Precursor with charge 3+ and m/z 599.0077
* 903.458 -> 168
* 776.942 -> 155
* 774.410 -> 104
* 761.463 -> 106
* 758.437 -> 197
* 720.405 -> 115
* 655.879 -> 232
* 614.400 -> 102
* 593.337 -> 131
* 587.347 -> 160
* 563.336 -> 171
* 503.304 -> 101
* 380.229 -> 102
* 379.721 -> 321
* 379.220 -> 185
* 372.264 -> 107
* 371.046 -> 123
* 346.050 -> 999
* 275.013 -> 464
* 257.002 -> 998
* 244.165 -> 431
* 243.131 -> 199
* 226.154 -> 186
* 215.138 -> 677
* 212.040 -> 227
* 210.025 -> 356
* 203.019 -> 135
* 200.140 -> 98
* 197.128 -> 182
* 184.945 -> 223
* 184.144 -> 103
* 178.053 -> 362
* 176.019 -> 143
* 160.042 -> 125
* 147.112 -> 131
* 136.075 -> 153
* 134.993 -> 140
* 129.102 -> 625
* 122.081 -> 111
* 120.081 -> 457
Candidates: {"EIIEHGIELFNKKPK": "99%"}
Modifications: none; Elemental formula: C83H135N21O23; Explained intensity: 40%; Backbone bonds with an ion: 9 of 14; Protein match: Brefeldin A-inhibited guanine nucleotide-exchange protein 2 (Arfgef2, A2A5R2); Position in protein: 652-666; Taxon: Mus musculus; Observed mass: 1794.001 Da
Ion assignments:
immonium F	120.081
y1-18	129.102
y1	147.112
a2	215.138
y2-18	226.154
b2	243.131
y2	244.165
y3	372.264
y10^2	587.347
p-17^3	593.337
y5	614.400
y11^2	655.879
y12^2	720.405
y6	761.463
b7-18	774.410
y13^2	776.942
b8-18	903.458

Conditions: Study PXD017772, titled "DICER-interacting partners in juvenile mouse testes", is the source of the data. This sample is of Mus musculus origin. Sample conditions: material: testis lysate; time: 17-18 days postpartum; treatment: anti-DICER immunoprecipitation; extract: immunoprecipitate, on-bead trypsin digest. enzyme=trypsin. Instrument used: Q Exactive HF-X. Fragmentation used: HCD.